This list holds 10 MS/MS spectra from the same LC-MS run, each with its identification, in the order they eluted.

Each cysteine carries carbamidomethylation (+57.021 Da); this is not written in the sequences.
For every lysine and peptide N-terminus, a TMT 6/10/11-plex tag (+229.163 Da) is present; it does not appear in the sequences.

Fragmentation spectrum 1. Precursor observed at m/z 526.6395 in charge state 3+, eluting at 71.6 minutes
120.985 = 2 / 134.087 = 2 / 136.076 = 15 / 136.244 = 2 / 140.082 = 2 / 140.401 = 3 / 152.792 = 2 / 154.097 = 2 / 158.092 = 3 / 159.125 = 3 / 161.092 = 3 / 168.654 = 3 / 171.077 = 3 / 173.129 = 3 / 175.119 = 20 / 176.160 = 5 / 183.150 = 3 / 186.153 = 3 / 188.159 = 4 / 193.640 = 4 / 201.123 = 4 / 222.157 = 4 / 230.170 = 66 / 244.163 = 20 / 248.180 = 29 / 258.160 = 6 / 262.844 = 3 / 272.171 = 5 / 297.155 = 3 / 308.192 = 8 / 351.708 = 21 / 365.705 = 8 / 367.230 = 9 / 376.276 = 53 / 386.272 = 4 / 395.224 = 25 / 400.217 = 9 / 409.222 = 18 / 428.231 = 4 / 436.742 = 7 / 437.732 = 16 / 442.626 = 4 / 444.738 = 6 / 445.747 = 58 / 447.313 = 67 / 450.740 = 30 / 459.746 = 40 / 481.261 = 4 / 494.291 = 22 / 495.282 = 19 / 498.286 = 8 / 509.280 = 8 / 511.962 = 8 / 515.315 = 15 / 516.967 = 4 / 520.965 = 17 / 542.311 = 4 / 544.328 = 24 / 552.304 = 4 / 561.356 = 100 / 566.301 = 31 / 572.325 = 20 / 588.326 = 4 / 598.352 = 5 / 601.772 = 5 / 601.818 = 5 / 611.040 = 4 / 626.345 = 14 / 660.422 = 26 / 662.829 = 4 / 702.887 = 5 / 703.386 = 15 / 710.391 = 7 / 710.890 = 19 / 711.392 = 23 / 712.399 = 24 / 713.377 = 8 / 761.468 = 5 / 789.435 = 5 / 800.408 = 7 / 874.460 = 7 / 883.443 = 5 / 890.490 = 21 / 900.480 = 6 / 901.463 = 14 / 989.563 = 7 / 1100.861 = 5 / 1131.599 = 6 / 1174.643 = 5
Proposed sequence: REQSSTVNAK [0.99]
Fragment assignments:
internal-TV-CO	173.129
b1++	193.640
internal-TV	201.123
tag ion	230.170
b2++	258.160
b4++	365.705
y1	376.276
b1	386.272
b5-H2O++	400.217
b5++	409.222
y2	447.313
b6-H2O++	450.740
b6++	459.746
b2-NH3	498.286
b7++	509.280
b2	515.315
prec-NH3+++	520.965
y3-NH3	544.328
y3	561.356
b8++	566.301
b9++	601.818
b3-NH3	626.345
y4	660.422
b4-H2O	712.399
b4-NH3	713.377
y5	761.468
b5-NH3	800.408
b6-H2O	900.480
b6-NH3	901.463
b8	1131.599

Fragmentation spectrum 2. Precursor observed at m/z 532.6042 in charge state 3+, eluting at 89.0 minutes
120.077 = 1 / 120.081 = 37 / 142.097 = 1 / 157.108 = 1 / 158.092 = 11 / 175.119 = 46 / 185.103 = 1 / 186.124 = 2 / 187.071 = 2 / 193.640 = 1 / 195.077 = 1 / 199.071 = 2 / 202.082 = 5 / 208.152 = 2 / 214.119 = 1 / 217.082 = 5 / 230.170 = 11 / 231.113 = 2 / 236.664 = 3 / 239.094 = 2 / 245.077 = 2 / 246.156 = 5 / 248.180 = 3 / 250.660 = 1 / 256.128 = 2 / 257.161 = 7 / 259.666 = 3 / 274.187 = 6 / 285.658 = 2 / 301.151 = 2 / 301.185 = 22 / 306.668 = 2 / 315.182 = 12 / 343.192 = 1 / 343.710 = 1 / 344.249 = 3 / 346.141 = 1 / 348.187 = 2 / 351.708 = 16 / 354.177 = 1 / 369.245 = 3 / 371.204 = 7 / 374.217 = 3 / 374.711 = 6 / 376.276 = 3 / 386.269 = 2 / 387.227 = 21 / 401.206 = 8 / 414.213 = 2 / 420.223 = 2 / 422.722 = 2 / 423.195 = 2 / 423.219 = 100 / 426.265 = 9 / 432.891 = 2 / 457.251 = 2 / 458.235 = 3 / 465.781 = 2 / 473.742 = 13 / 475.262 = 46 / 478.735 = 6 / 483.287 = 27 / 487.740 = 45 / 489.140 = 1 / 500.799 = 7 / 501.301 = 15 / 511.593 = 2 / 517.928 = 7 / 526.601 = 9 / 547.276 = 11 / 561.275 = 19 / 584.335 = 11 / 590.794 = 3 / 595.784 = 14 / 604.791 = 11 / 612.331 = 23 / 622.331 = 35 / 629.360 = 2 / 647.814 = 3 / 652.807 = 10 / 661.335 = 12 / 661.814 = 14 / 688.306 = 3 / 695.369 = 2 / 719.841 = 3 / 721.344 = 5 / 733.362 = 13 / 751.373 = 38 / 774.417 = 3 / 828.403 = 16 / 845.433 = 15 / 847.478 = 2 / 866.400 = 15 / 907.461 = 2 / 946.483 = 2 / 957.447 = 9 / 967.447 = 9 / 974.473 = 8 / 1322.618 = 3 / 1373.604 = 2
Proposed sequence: RGGETDEFSNVR [0.99]
Fragment assignments:
imm(F)	120.081
y1-H2O	157.108
y1-NH3	158.092
y1	175.119
internal-NV-CO	186.124
internal-GE	187.071
b1++	193.640
internal-TD-H2O	199.071
internal-SN	202.082
internal-NV	214.119
internal-TD	217.082
tag ion	230.170
internal-DE	245.077
b3++	250.660
y2-NH3	257.161
y2	274.187
internal-SNV	301.151
b4-NH3++	306.668
b4++	315.182
y3-NH3	371.204
b1	386.269
b6-H2O++	414.213
b6++	423.219
b2-NH3	426.265
y4-H2O	457.251
y4-NH3	458.235
y4	475.262
b7-H2O++	478.735
b3-NH3	483.287
b7++	487.740
prec-H2O+++	526.601
b8++	561.275
b9-H2O++	595.784
b9++	604.791
b4-NH3	612.331
y5	622.331
b4	629.360
b10-H2O++	652.807
b10++	661.814
y6-H2O	733.362
y6	751.373
b6-NH3	828.403
b6	845.433
y7	866.400
a7	946.483
b7-NH3	957.447
y8	967.447
b7	974.473
b10	1322.618

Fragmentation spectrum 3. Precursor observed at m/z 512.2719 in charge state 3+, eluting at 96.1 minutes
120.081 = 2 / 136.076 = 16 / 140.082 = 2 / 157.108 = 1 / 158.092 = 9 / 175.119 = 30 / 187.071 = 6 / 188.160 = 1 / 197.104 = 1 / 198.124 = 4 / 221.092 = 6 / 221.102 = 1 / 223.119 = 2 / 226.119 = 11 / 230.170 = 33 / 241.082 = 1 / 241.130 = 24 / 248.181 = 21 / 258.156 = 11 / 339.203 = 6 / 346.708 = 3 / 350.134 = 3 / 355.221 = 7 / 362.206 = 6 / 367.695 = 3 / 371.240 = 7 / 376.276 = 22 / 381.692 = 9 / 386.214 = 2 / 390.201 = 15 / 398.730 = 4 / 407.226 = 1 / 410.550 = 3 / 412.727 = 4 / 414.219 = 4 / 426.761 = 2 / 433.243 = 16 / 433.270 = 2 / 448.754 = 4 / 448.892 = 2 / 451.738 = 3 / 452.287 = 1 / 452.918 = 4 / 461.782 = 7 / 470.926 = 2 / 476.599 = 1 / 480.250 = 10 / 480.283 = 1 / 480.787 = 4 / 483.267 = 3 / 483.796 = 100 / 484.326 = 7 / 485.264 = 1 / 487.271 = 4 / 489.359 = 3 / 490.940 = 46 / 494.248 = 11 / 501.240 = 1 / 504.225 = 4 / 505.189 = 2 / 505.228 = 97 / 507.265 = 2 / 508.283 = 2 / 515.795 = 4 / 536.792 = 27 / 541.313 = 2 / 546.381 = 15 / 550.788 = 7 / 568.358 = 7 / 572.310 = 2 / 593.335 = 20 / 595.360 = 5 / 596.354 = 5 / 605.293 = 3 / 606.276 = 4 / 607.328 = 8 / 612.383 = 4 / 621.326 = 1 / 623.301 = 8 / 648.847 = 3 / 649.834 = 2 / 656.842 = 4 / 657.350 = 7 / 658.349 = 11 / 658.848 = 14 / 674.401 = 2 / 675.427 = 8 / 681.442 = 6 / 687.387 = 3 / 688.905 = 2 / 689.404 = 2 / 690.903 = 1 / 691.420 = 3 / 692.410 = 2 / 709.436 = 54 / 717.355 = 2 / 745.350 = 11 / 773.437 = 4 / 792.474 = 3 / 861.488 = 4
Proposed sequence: CDTRPQLLM(+15.99)R [0.99]
Fragment assignments:
y1-H2O	157.108
y1-NH3	158.092
y1	175.119
tag ion	230.170
y2-CH4SO	258.156
internal-PQL	339.203
a1	362.206
y3-CH4SO	371.240
b4++	381.692
b1	390.201
internal-PQLL	452.287
internal-TRPQ	483.267
y8-CH4SO++	483.796
y4-CH4SO	484.326
prec-CH4SO+++	490.940
b6++	494.248
b2	505.228
y8++	515.795
b7++	550.788
b3	606.276
b8++	607.328
y5-CH4SO	612.383
y6-CH4SO	709.436
b4-NH3	745.350
y6	773.437

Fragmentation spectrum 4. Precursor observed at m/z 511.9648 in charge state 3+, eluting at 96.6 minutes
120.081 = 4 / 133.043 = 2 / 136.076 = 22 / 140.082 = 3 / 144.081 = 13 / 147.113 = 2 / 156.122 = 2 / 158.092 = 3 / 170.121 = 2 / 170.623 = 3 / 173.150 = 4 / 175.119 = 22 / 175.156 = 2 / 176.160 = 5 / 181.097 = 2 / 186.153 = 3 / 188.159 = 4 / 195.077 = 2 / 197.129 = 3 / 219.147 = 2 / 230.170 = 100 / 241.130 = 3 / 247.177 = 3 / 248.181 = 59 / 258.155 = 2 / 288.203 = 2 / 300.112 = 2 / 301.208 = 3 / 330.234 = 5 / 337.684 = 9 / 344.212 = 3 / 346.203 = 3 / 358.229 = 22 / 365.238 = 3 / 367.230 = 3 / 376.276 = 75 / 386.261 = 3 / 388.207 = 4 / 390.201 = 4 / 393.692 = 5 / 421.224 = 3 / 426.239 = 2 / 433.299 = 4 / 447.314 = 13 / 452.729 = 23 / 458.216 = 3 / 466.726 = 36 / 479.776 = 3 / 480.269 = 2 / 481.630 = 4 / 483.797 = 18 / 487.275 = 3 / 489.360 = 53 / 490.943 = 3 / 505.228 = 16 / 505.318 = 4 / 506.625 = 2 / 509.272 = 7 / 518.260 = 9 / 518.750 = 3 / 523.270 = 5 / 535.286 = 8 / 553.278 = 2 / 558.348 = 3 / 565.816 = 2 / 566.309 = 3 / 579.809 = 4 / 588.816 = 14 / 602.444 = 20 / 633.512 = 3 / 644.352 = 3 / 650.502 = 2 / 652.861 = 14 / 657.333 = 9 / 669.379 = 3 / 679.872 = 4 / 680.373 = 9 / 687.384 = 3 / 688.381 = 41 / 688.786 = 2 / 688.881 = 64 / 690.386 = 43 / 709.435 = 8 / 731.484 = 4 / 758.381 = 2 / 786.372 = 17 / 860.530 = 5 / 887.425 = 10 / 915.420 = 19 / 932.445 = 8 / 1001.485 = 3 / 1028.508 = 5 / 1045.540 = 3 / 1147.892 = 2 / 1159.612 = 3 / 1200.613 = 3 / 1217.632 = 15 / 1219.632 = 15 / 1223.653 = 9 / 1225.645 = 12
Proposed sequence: QCREEILK [0.99]
Fragment assignments:
imm(C(cam))	133.043
tag ion	230.170
a1	330.234
b3++	337.684
b1	358.229
y1	376.276
b4-NH3++	393.692
b5-NH3++	458.216
b5++	466.726
y2	489.360
b2	518.260
b6++	523.270
b7++	579.809
y3	602.444
b3-NH3	657.333
y4	731.484
b4-NH3	786.372
y5	860.530
b5-NH3	915.420
b5	932.445
b6-NH3	1028.508
b6	1045.540

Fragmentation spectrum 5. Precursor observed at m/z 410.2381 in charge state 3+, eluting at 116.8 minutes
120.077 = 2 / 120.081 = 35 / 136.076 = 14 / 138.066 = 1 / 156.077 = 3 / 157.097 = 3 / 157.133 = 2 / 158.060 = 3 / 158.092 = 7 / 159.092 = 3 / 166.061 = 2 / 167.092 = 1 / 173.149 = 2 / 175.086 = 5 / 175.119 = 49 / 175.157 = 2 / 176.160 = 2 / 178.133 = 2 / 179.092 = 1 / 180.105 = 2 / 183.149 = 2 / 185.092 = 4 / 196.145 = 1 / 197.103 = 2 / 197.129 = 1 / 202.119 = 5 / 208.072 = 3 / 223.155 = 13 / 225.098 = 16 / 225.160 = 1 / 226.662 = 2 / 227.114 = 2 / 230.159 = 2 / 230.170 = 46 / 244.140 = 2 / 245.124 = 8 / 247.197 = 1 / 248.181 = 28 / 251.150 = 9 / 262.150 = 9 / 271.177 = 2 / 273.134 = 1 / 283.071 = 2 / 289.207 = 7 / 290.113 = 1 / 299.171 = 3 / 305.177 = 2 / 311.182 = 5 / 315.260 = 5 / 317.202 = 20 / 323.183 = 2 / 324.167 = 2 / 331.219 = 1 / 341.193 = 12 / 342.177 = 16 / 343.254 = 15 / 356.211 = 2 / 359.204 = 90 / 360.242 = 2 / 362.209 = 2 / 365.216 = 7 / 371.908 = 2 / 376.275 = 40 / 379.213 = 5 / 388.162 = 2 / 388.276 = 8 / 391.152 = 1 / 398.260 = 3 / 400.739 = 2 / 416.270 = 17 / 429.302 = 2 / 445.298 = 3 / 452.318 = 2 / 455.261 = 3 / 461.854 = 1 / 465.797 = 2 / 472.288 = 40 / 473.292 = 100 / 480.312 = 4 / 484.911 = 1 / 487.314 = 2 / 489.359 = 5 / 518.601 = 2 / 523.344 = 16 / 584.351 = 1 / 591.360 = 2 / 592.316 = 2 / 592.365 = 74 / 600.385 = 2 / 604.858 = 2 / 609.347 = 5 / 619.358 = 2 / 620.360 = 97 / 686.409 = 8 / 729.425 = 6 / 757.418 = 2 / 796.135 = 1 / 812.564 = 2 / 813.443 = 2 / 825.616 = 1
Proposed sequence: SVGFHLPSR [0.99]
Fragment assignments:
imm(F)	120.081
internal-VG	157.097
y1-NH3	158.092
y1	175.119
y3++	180.105
internal-PS	185.092
internal-HL-CO	223.155
tag ion	230.170
y2-H2O	244.140
y2-NH3	245.124
internal-HL	251.150
y2	262.150
a1	289.207
y5++	305.177
b1	317.202
y3-H2O	341.193
y3-NH3	342.177
y3	359.204
b5++	379.213
a2	388.276
b2-H2O	398.260
b2	416.270
a3	445.298
y4-NH3	455.261
y4	472.288
b3	473.292
y5-NH3	592.316
a4	592.365
y5	609.347
b4	620.360
a5	729.425
b5	757.418
y7	813.443

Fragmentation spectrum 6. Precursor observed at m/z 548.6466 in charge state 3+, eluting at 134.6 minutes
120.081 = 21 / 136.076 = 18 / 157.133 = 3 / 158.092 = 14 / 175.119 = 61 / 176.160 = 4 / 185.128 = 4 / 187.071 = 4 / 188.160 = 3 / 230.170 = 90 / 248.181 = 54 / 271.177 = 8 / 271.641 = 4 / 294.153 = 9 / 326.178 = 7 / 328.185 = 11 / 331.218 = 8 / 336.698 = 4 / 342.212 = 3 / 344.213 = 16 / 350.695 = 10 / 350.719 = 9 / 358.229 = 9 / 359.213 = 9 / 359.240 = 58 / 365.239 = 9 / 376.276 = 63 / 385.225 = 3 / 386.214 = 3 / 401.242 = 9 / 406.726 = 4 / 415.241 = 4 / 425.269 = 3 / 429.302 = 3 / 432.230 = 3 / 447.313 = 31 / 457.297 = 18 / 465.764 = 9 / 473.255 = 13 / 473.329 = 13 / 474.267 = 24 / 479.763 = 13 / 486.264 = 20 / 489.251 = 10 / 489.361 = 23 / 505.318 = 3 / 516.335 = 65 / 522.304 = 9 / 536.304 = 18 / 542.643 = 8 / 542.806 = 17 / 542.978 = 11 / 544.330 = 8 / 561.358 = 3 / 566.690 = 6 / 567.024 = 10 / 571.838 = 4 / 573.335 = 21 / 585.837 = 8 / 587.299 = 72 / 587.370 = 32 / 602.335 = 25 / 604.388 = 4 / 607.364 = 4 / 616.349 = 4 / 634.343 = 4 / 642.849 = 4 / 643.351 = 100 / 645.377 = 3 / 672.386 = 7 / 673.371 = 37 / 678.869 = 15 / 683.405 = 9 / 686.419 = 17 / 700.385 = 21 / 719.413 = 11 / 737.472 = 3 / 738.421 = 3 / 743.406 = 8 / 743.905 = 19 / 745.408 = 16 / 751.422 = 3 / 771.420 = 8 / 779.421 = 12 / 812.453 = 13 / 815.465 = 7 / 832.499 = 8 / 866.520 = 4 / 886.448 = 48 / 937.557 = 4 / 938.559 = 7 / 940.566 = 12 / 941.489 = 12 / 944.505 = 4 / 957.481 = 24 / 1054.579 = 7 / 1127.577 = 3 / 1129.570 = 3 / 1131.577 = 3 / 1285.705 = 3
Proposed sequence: NLSREELVDALR [0.99]
Fragment assignments:
y1-NH3	158.092
y1	175.119
tag ion	230.170
y2-NH3	271.177
internal-LVD	328.185
y3-NH3	342.212
b1	344.213
b4++	350.719
y3	359.240
b5-NH3++	406.726
b5++	415.241
a2	429.302
b2	457.297
y4	474.267
b6++	479.763
internal-LSRE	486.264
a3	516.335
b7++	536.304
prec-H2O+++	542.643
prec-H2O+++ iso1	542.978
b3	544.330
y5	573.335
b8++	585.837
b9-H2O++	634.343
b9++	643.351
b10++	678.869
b4-NH3	683.405
y6	686.419
b5-NH3	812.453
y7	815.465
b6-NH3	941.489
y8	944.505
b7-NH3	1054.579
b9	1285.705

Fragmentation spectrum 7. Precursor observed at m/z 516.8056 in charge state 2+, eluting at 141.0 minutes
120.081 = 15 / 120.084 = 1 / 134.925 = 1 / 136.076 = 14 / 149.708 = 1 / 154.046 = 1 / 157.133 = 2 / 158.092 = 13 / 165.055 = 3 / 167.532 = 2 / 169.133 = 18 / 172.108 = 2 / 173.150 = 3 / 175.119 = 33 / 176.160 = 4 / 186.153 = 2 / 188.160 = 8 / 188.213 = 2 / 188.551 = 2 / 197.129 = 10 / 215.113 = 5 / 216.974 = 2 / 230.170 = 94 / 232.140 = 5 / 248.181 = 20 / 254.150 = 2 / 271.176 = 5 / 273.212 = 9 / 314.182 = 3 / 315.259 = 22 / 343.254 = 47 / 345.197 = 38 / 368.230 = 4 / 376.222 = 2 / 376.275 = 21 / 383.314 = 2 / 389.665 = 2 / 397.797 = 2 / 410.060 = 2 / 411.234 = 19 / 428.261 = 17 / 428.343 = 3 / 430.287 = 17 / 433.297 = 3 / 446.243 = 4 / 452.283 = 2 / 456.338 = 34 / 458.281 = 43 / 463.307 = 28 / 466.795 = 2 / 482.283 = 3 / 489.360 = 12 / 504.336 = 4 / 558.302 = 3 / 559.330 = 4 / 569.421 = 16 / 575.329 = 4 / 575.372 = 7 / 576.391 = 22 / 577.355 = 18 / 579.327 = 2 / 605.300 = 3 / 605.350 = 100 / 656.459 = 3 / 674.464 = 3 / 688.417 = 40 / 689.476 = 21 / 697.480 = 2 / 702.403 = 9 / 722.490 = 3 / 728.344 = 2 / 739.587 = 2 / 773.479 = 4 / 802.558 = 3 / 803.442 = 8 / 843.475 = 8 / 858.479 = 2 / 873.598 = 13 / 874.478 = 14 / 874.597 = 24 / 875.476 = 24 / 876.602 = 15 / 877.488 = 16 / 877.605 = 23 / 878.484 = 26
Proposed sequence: DLFPVGR [0.99]
Fragment assignments:
imm(F)	120.081
y1-NH3	158.092
y1	175.119
y2-NH3	215.113
tag ion	230.170
y2	232.140
internal-PVG	254.150
y3-NH3	314.182
b1	345.197
y4-NH3	411.234
y4	428.261
a2	430.287
b2	458.281
y5-NH3	558.302
y5	575.329
a3	577.355
b3	605.350
y6	688.417
b4	702.403

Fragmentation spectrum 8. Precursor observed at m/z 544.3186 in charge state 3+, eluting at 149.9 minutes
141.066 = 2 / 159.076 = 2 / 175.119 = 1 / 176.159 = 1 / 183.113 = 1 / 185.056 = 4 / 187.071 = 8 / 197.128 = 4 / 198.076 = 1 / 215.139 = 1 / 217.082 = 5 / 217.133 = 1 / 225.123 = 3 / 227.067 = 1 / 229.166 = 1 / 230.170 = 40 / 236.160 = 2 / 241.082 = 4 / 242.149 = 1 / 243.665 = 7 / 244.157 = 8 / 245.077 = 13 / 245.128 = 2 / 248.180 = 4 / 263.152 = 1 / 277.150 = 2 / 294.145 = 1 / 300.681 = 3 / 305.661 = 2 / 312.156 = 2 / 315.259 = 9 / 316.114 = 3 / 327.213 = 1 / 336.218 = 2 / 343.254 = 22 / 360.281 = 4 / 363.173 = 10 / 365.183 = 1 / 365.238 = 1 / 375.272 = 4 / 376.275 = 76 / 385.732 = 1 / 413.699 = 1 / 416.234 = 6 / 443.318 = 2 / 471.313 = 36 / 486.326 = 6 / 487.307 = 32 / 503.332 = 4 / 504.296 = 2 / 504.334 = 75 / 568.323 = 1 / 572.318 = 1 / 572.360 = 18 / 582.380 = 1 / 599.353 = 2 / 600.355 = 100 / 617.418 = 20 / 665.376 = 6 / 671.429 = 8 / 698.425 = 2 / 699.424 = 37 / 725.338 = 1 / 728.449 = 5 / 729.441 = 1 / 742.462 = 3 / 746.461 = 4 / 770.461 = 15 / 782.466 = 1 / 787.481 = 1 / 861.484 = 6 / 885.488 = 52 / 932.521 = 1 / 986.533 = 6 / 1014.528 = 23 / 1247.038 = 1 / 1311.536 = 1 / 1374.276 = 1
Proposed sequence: IQEVADELQK [0.99]
Fragment assignments:
internal-AD-CO	159.076
internal-AD	187.071
internal-DE-CO	217.082
internal-DE-H2O	227.067
tag ion	230.170
internal-LQ	242.149
y2-NH3++	244.157
internal-DE	245.077
a1	315.259
internal-ADE	316.114
b1	343.254
y1	376.275
a2	443.318
b2	471.313
y2-H2O	486.326
y2-NH3	487.307
y2	504.334
a3	572.360
b3	600.355
y3	617.418
a4	671.429
b4	699.424
y4-H2O	728.449
y4-NH3	729.441
a5	742.462
y4	746.461
b5	770.461
y5	861.484
b6	885.488
y6	932.521
a7	986.533
b7	1014.528

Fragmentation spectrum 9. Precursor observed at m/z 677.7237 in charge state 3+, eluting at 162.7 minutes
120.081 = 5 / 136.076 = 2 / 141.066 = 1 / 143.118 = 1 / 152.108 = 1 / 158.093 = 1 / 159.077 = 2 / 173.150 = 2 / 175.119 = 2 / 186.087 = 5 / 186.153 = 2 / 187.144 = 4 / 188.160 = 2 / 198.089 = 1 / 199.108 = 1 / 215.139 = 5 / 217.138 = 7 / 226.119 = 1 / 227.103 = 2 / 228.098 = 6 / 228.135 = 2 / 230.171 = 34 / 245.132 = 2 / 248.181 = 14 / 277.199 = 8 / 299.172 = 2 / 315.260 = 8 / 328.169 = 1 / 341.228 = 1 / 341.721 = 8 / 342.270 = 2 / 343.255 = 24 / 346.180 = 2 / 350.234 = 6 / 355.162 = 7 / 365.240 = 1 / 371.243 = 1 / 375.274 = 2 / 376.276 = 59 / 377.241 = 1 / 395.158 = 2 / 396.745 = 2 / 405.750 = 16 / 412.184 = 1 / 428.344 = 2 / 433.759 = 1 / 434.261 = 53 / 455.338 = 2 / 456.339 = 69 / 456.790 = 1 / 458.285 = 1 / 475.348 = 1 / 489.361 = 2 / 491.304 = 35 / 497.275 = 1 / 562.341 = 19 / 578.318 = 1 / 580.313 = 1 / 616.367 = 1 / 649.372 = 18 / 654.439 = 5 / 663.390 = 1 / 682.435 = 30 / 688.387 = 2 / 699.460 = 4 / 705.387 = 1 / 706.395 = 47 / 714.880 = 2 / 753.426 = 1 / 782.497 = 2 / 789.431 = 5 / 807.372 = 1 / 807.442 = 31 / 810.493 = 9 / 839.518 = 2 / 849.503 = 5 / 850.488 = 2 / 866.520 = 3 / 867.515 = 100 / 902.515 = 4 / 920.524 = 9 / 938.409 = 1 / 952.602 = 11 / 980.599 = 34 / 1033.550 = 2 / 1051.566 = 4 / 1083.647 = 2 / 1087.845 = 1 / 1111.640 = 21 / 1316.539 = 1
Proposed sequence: ILPEQGLMLTGSADK [0.99]
Fragment assignments:
internal-TG-H2O	141.066
internal-QG-CO	158.093
internal-TG	159.077
internal-QG	186.087
internal-LT-CO	187.144
internal-PE-CO	199.108
internal-LT	215.139
internal-LM-CO	217.138
internal-PE	227.103
tag ion	230.171
internal-LM	245.132
internal-QGL	299.172
a1	315.260
internal-MLT-H2O	328.169
b1	343.255
internal-MLT	346.180
internal-PEQ	355.162
y1	376.276
internal-PEQG	412.184
a2	428.344
b2	456.339
y2	491.304
y3	562.341
y4	649.372
a4	654.439
b4	682.435
y5-H2O	688.387
y5	706.395
a5	782.497
y6-H2O	789.431
y6	807.442
b5	810.493
a6	839.518
b6-H2O	849.503
b6-NH3	850.488
b6	867.515
y7-H2O	902.515
y7	920.524
a7	952.602
b7	980.599
y8-H2O	1033.550
y8	1051.566
a8	1083.647
b8	1111.640

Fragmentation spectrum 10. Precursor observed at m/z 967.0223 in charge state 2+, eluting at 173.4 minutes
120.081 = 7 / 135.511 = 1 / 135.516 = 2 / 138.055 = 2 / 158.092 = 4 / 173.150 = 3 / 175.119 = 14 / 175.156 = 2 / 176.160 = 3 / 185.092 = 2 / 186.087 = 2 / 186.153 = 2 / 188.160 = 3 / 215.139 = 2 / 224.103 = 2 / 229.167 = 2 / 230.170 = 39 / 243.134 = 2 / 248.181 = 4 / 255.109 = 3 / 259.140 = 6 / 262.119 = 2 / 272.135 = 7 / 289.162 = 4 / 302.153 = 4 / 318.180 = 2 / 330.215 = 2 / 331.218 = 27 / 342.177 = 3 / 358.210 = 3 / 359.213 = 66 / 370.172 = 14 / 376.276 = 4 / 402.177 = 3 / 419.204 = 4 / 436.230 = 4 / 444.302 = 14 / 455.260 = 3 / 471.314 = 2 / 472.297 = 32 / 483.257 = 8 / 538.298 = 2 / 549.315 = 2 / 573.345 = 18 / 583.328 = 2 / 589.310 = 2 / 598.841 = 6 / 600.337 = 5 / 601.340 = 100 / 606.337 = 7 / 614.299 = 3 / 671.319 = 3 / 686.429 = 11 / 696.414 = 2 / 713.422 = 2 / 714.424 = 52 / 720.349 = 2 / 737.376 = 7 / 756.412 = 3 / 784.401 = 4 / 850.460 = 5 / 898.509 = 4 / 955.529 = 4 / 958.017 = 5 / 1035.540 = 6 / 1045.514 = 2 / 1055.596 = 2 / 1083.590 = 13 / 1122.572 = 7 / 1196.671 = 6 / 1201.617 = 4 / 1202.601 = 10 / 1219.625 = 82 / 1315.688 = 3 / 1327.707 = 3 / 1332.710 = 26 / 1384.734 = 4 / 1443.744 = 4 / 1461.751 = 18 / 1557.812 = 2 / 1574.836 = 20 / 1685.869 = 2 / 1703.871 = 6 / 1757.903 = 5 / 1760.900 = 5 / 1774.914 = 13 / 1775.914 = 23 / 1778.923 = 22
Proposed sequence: EIELPSGQLMGLFNR [0.99]
Fragment assignments:
imm(F)	120.081
y1-NH3	158.092
y1	175.119
internal-PS	185.092
internal-GQ	186.087
internal-IE-CO	215.139
tag ion	230.170
internal-IE	243.134
internal-FN	262.119
y2-NH3	272.135
y2	289.162
internal-LMG	302.153
internal-GLF	318.180
a1	331.218
b1	359.213
internal-PSGQ	370.172
y3-NH3	419.204
y3	436.230
a2	444.302
b2	472.297
internal-PSGQL	483.257
y4	549.315
a3	573.345
b3-H2O	583.328
y5-NH3	589.310
b3	601.340
y5	606.337
internal-PSGQLM	614.299
a4	686.429
b4-H2O	696.414
b4	714.424
y6-NH3	720.349
y6	737.376
y7	850.460
b6	898.509
b7	955.529
prec-H2O++	958.017
y9	1035.540
a8	1055.596
b8	1083.590
y10	1122.572
b9	1196.671
y11-H2O	1201.617
y11-NH3	1202.601
y11	1219.625
y12-NH3	1315.688
b10	1327.707
y12	1332.710
b11	1384.734
y13-H2O	1443.744
y13	1461.751
y14-NH3	1557.812
y14	1574.836

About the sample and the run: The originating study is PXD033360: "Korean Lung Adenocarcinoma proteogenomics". Species of origin: Homo sapiens. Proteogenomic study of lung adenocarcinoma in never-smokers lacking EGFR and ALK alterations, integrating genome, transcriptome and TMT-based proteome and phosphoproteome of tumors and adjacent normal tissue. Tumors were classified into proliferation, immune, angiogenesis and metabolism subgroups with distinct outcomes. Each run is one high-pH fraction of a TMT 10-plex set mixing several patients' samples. Experimental condition: material: lung tissue; clinical group: never-smoker lung adenocarcinoma without EGFR or ALK alteration; extract: tryptic peptides, high-pH reversed-phase fraction, global proteome; fraction: 8. Peptides were produced with trypsin as the protease. Spectra from Q Exactive, fragmentation method HCD.